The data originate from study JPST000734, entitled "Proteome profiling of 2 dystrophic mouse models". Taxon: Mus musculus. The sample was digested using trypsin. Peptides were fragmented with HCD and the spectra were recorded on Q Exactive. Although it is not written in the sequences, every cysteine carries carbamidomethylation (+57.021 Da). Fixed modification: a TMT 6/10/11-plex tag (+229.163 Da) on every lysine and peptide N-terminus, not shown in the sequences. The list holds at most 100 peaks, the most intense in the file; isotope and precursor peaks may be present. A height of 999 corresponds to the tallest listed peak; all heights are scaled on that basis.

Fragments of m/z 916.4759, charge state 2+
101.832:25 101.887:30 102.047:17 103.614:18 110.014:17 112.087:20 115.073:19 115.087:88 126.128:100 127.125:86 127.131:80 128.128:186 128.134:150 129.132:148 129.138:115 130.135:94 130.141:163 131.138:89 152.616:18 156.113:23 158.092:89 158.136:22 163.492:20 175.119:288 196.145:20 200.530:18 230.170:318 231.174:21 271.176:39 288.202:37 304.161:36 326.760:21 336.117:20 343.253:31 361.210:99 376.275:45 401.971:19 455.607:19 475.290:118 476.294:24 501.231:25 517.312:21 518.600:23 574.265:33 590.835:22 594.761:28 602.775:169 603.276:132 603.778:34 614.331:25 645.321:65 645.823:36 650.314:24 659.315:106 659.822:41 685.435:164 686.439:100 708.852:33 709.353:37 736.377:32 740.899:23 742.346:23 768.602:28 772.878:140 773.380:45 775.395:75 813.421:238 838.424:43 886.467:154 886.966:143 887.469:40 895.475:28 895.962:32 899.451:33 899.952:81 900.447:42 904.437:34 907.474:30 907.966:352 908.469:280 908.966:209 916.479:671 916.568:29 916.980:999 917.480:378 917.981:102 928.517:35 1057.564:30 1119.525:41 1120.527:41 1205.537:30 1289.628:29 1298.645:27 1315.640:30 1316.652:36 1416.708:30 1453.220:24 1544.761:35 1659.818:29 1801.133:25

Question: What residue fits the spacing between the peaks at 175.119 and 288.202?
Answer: The spacing of 113.083 matches leucine or isoleucine (L/I), whose residue mass is 113.084.

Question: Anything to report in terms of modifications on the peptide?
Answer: No modifications to list.

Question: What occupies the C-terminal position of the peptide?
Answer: Arginine, R.

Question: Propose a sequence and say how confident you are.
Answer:
1. MREEENEGIVQLR: firm, 99%

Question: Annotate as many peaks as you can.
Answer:
- precursor++ isotope, 916.980
- precursor++, 916.479
- precursor++ 2nd isotope, 917.480
- precursor-NH3++, 907.966
- intact tag, 230.170
- y1+, 175.119
- precursor-NH3++ isotope, 908.469
- precursor-NH3++ 2nd isotope, 908.966
- reporter ion, 128.128
- b8++, 602.775
- y6+, 685.435
- reporter ion, 130.141
- reporter ion, 128.134
- reporter ion, 129.132
- b11++, 772.878
- b8++ isotope, 603.276
- reporter ion, 129.138
- b9++, 659.315
- precursor++ 3rd isotope, 917.981
- y6+ isotope, 686.439
- reporter ion, 126.128
- b1+, 361.210
- reporter ion, 130.135
- y1-NH3+, 158.092
- reporter ion, 131.138
- reporter ion, 127.125
- reporter ion, 127.131
- b4+, 775.395
- b11++ isotope, 773.380
- b9++ isotope, 659.822
- y2-NH3+, 271.176
- y2+, 288.202
- b10++ isotope, 709.353
- y11+ isotope, 1316.652
- y8+, 928.517
- b11+, 1544.761
- b8++ 2nd isotope, 603.778
- b5+, 904.437
- b10++, 708.852
- b7++, 574.265
- y12++, 736.377
- precursor-H2O++, 907.474
- y11+, 1315.640
- b10+, 1416.708
- y9+, 1057.564
- b6-NH3++, 501.231
- b9-H2O++, 650.314
- b2+, 517.312
- intact tag isotope, 231.174
- imm R-NH3, 112.087

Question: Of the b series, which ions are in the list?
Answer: b1, b2, b4, b5, b7, b8, b9, b10 and b11.

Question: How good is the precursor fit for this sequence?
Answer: Theory gives m/z 916.4803; the error is then -4.8 ppm.

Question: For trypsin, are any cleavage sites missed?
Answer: The count is 1, after R2.